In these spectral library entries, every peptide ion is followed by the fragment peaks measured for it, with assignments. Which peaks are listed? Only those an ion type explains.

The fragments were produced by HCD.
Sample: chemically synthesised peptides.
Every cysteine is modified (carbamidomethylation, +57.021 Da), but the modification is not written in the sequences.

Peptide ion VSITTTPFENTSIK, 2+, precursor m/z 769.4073
935.481 -- 1000 [y(8)]
173.128 -- 284 [int SI-28]
374.170 -- 265 [int PFE]
282.180 -- 254 [b(3)-18]
185.092 -- 252 [int TT-18]
562.320 -- 238 [y(5)]
187.107 -- 235 [b(2)]
284.160 -- 228 [int SIT-18]
1036.528 -- 206 [y(9)]
201.123 -- 199 [int SI]
691.360 -- 190 [y(6)]
468.244 -- 186 [y(8)^2+]
215.138 -- 175 [int IT]
1238.623 -- 175 [y(11)]
302.171 -- 173 [int SIT]
488.212 -- 170 [int PFEN]
448.274 -- 170 [y(4)]
1137.577 -- 163 [y(10)]
245.128 -- 138 [int PF]
838.427 -- 138 [y(7)]
159.112 -- 133 [a(2)]
589.262 -- 131 [int PFENT]
217.133 -- 124 [int PF-28]
347.228 -- 99 [y(3)]
147.113 -- 99 [y(1)]
383.230 -- 98 [b(4)-18]
917.469 -- 78 [y(8)-18]
676.291 -- 77 [int PFENTS]
918.458 -- 74 [y(8)-17]
401.239 -- 73 [b(4)]
130.086 -- 72 [y(1)-17]
187.144 -- 71 [int IT-28]
203.102 -- 67 [int TT]
260.196 -- 66 [y(2)]
169.096 -- 63 [b(2)-18]
197.128 -- 61 [int IT-18]
129.102 -- 47 [y(1)-18]
216.097 -- 46 [int NT]
475.217 -- 44 [int TPFE]
175.107 -- 43 [int TT-28]
Certainty: near certain

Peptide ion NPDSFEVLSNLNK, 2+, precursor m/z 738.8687
681.848 -- 1000 [y(12)^2+]
688.398 -- 911 [y(6)]
575.314 -- 833 [y(5)]
916.509 -- 690 [y(8)]
787.466 -- 662 [y(7)]
1150.609 -- 540 [y(10)]
212.103 -- 452 [b(2)]
1063.577 -- 427 [y(9)]
729.864 -- 420 [precursor-18^2+]
261.155 -- 344 [y(2)]
397.134 -- 272 [b(4)-17]
1265.636 -- 269 [y(11)]
414.161 -- 246 [b(4)]
488.282 -- 245 [y(4)]
690.269 -- 230 [b(6)]
310.102 -- 206 [b(3)-17]
789.340 -- 203 [b(7)]
309.119 -- 192 [b(3)-18]
195.076 -- 177 [b(2)-17]
673.246 -- 174 [b(6)-17]
672.842 -- 170 [y(12)-18^2+]
184.108 -- 166 [a(2)]
327.129 -- 165 [b(3)]
129.102 -- 157 [y(1)-18]
543.215 -- 148 [b(5)-18]
544.204 -- 146 [b(5)-17]
374.239 -- 137 [y(3)]
772.314 -- 128 [b(7)-17]
147.113 -- 118 [y(1)]
396.151 -- 112 [b(4)-18]
902.424 -- 105 [b(8)]
213.086 -- 100 [int PD]
675.297 -- 94 [int PDSFEV]
300.118 -- 88 [int PDS]
576.227 -- 85 [int PDSFE]
898.498 -- 80 [y(8)-18]
561.229 -- 66 [b(5)]
533.234 -- 62 [a(5)]
244.128 -- 60 [y(2)-17]
671.373 -- 59 [y(6)-17]
120.081 -- 53 [immonium F]
885.397 -- 53 [b(8)-17]
1216.583 -- 50 [b(11)]
771.326 -- 40 [b(7)-18]
1132.599 -- 39 [y(10)-18]
Certainty: near certain

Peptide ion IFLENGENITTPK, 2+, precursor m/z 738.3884
233.164 -- 1000 [a(2)]
261.159 -- 639 [b(2)]
120.081 -- 479 [immonium F]
244.165 -- 399 [y(2)]
973.491 -- 181 [y(9)]
1102.536 -- 154 [y(10)]
345.213 -- 149 [y(3)]
446.260 -- 122 [y(4)]
215.138 -- 122 [int IT]
1215.618 -- 114 [y(11)]
859.454 -- 112 [y(8)]
243.133 -- 90 [int LE]
673.386 -- 90 [y(6)]
301.114 -- 81 [int ENG]
147.113 -- 64 [y(1)]
226.154 -- 59 [y(2)-18]
129.102 -- 59 [y(1)-18]
1085.502 -- 48 [y(10)-17]
1084.526 -- 47 [y(10)-18]
374.243 -- 45 [b(3)]
559.349 -- 44 [y(5)]
311.171 -- 39 [int NIT-18]
390.203 -- 37 [int FLE]
956.472 -- 36 [y(9)-17]
244.093 -- 35 [int EN]
357.175 -- 33 [int LEN]
228.133 -- 31 [int NI]
414.198 -- 30 [int LENG]
802.430 -- 25 [y(7)]
1362.685 -- 25 [y(12)]
428.252 -- 23 [y(4)-18]
226.082 -- 21 [int EN-18]
329.181 -- 20 [int NIT]
430.158 -- 20 [int ENGE]
187.072 -- 20 [int GE]
200.138 -- 20 [int NI-28]
327.202 -- 19 [y(3)-18]
130.087 -- 19 [y(1)-17]
283.102 -- 19 [int ENG-18]
102.055 -- 18 [immonium E]
Certainty: near certain